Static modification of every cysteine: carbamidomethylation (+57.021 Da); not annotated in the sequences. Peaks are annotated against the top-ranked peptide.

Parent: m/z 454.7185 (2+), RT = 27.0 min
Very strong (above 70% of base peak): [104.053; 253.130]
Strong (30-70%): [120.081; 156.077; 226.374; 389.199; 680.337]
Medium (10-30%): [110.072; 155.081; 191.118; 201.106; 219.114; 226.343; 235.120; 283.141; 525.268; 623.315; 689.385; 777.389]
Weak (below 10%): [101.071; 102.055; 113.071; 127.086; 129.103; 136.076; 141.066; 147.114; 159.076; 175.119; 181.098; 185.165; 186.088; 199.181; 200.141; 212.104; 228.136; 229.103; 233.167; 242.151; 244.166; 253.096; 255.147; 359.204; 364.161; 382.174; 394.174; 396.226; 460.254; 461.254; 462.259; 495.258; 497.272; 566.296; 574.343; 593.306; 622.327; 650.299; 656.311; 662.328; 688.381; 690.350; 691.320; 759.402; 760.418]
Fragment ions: 156.077: y1+, 253.130: y2+, 382.174: y3+, 495.258: y4+, 566.296: y5+, 623.315: y6+, 680.337: y7+, 777.389: y8+, 389.199: y8++, 229.103: b2+, 656.311: b7+, 235.120: y2-H2O+, 364.161: y3-H2O+, 662.328: y7-H2O+, 201.106: a2+, 127.086: internal PG-CO, 155.081: internal PG, 186.088: internal GGA, 212.104: internal PGG, 242.151: internal GAL, 283.141: internal PGGA, 396.226: internal PGGAL, 525.268: internal PGGALE, 102.055: Imm-E, 104.053: Imm-M, 110.072: Imm-H
Peptide call: MPGGALEPH
Confidence in the match: 99%
Mods: none
Elemental formula: C39H61N11O12S
Calculated mass: 907.4222 Da
Intensity explained: 60%
Backbone bonds with an ion: 8 of 8
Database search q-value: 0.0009
Protein match: Protein FAM83H (FAM83H, Q6ZRV2)
Precursor neutral mass: 907.422 Da
Peptide ends: one end was not made by the enzyme
Stretches of unproven order: none

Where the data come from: The sample analysed here came from Homo sapiens. Recorded for this sample: strain: MCF7; material: cells; extract: pan-14-3-3 immunoprecipitation. Digestion protease: trypsin. The peptide ions were fragmented by HCD; the mass spectrometer was Orbitrap Exploris 480.